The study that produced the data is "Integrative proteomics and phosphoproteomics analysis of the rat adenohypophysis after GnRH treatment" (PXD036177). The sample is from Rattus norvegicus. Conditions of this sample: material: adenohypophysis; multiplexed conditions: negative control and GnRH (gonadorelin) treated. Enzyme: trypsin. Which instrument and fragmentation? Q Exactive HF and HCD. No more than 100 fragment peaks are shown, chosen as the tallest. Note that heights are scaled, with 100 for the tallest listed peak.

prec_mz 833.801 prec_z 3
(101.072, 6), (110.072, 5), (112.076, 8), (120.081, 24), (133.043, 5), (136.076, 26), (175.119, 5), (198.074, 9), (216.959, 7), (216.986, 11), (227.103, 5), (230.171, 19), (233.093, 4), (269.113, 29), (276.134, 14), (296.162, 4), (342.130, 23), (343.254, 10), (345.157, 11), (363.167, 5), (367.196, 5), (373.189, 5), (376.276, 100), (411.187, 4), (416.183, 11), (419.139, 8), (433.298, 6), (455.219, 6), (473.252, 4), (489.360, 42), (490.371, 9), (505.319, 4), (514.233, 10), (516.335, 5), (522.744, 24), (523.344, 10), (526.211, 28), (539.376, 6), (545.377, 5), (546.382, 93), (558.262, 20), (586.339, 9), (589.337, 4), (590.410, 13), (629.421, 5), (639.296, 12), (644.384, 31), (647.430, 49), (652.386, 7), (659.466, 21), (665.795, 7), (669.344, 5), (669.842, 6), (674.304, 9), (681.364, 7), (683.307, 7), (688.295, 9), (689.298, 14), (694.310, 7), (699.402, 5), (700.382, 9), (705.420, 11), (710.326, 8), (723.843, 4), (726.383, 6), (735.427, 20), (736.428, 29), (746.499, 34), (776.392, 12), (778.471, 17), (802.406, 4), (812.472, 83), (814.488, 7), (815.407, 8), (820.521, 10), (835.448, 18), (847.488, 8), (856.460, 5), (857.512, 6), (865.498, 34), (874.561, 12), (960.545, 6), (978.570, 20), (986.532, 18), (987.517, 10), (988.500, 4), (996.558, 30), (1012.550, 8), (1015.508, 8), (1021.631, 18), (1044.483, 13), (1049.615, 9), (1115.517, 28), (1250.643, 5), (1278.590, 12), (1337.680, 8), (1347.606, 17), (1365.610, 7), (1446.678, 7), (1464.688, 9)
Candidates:
- (+229.16)-LTAQ(+0.98)PAPSPEDLALSMGTIK(+229.16): 0.95
Modified residues: a TMT 6/10/11-plex tag on the N-terminus, deamidation on Q4 and a TMT 6/10/11-plex tag on K20; Formula: C105[13C]8H189N23[15N]2O35S; Calculated monoisotopic mass: 2498.3708 Da; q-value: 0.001; Residues the ladder does not order: T2-Q4, P5-A6, P7-S8, P9-D11, A13-L14
Ion assignments: 376.28 y1, 489.36 y2, 590.41 y3, 647.43 y4, 778.47 y5, 865.50 y6, 1049.62 y8, 343.25 b1, 644.38 b4, 812.47 b6, 996.56 b8, 1337.68 b11, 629.42 y4-18, 847.49 y6-18, 835.45 y14-18^2+, 342.13 int PED, 411.19 int PSPE, 526.21 int PSPED, 639.30 int PSPEDL, 230.17 cleaved tag